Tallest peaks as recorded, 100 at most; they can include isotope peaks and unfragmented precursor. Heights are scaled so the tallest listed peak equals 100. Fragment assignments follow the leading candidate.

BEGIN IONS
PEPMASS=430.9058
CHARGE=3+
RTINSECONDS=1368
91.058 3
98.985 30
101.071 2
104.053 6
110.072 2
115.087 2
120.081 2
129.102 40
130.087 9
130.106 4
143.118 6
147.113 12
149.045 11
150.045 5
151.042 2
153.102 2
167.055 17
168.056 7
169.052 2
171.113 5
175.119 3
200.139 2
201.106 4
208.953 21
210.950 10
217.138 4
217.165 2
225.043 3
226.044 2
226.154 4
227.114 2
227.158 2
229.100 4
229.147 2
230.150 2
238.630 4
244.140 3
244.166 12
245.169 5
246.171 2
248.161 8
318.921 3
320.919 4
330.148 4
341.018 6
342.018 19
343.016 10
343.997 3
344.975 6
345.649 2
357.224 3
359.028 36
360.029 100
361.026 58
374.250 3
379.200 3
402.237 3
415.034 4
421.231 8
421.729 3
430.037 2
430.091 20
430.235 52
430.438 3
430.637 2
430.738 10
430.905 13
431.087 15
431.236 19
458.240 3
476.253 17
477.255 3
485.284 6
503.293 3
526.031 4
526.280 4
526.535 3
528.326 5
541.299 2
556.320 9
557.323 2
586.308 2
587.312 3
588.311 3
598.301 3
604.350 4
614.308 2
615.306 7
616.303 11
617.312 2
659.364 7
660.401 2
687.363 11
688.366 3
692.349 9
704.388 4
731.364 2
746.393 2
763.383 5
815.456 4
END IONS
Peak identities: 147.113 y1, 248.161 y2, 379.200 y3, 476.253 y4, 238.630 y4++, 604.350 y5, 244.140 b2, 357.224 b3, 485.284 b4, 556.320 b5, 687.363 b6, 815.456 b7, 129.102 y1-H2O, 130.087 y1-NH3, 230.150 y2-H2O, 458.240 y4-H2O, 227.114 b2-NH3, 528.326 a5, 659.364 a6, 430.905 precursor+++, 101.071 imm. Q, 104.053 imm. M, 130.106 y1-H2O iso1, 431.236 precursor+++ iso1, 477.255 y4 iso1, 557.323 b5 iso1, 688.366 b6 iso1
Likeliest peptide: SRIQAMKPMTK, 0.99
Molecular formula: C54H99N17O15S2; Precursor error: +0.6 ppm; Intensity explained: 25%; Cleavages seen: 9 of 10; Species: Mus musculus; Measured neutral mass: 1289.696 Da; Order not shown by the fragments: S1-R2

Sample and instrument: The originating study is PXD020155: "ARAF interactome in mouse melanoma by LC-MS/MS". Material from Mus musculus was analysed. Recorded for this sample: strain: NRAS-mutated mouse melanoma cells; material: cultured melanoma cells; medium: HAM F-12 with 10% fetal bovine serum; extract: anti-ARAF immunoprecipitation, on-bead tryptic digest. Cleavage enzyme: trypsin. Peptides were fragmented with HCD and the spectra were recorded on Q Exactive HF-X.